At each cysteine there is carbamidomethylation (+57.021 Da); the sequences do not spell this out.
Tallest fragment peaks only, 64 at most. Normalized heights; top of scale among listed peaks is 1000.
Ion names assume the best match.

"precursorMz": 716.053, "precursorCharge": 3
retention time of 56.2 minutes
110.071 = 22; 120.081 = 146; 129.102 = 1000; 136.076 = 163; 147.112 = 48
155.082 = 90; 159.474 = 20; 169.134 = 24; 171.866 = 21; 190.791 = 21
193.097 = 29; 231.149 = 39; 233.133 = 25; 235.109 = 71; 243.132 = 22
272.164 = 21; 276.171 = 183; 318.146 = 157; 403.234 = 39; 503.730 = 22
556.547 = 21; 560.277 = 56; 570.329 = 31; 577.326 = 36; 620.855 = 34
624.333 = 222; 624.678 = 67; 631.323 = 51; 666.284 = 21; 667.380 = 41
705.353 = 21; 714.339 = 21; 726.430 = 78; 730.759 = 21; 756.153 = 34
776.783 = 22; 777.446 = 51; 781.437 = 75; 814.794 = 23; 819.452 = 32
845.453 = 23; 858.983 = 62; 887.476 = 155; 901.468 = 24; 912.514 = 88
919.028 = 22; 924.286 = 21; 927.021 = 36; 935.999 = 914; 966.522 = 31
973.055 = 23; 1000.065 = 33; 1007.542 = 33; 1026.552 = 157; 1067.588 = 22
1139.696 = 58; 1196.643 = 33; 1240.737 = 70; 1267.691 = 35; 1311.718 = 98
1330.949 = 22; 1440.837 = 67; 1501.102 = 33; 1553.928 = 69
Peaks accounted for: 147.112: y1+ +K; 726.430: y5+; 912.514: y6+ +W; 1026.552: y7+ +N; 570.329: y8++ +L; 620.855: y9++ +T; 1311.718: y10+ +A; 887.476: y14++; 935.999: y15++ +P; 624.333: y15+++; 276.171: b2+ +FK; 129.102: y1-H2O+; 318.146: internal PGY; 120.081: immonium F; 136.076: immonium Y
Best candidate: FKPGYLEATLNWFRLYK
How sure: 99%
Competing matches: none
Modified residues: none
Formula: C106H152N24O24
Theoretical neutral mass: 2145.1411 Da
Share of listed intensity explained: 66%
Source protein: Inorganic pyrophosphatase 2, mitochondrial (PPA2, Q9H2U2)
Protein's organism: Homo sapiens
Order not fixed by the main ion series: F1-K2, G4-E7, F13-Y16

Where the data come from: Biological source: Homo sapiens. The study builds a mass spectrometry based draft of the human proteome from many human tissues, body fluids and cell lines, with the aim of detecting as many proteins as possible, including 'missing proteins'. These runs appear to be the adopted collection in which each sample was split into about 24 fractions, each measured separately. Proteins were subjected to digestion with trypsin. Fragmentation: HCD.